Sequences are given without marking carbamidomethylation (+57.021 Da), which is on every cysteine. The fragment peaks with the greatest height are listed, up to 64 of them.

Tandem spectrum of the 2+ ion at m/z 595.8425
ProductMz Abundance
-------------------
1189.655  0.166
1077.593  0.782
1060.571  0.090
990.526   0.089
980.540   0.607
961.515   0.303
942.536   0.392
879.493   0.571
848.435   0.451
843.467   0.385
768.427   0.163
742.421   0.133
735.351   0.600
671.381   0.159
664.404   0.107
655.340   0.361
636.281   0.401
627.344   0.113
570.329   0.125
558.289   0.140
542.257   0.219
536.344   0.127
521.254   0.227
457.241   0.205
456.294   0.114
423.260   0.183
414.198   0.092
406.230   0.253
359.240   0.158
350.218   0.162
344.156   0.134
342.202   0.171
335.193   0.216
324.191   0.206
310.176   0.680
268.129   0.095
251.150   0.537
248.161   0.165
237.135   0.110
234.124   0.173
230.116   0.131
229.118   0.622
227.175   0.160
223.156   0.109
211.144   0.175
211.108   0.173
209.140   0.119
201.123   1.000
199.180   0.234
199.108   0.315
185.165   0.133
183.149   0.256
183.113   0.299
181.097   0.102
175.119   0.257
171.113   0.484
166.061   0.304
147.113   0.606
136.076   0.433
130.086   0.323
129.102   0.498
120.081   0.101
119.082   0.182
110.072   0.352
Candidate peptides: {"IPTSQQLIYK": "near certain"}
Intensity explained: 41% | Cleavages seen: 8 of 9 | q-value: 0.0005
Peaks accounted for:
129.102 → y1-H2O
130.086 → y1-NH3
136.076 → imm. Y
147.113 → y1
183.149 → a2
211.144 → b2
310.176 → y2
324.191 → y5-NH3^2
344.156 → SQQ internal
406.230 → y3-NH3
414.198 → PTSQ internal
423.260 → y3
457.241 → SQQL internal
536.344 → y4
542.257 → PTSQQ internal
627.344 → a6
655.340 → b6
664.404 → y5
768.427 → b7
879.493 → y7
980.540 → y8
1060.571 → y9-NH3
1077.593 → y9

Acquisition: Species in the dataset: Spodoptera frugiperda and Trichoplusia ni. Proteins were cut into peptides with trypsin. Fragments with a clear isotope pattern were recalculated as singly charged ions.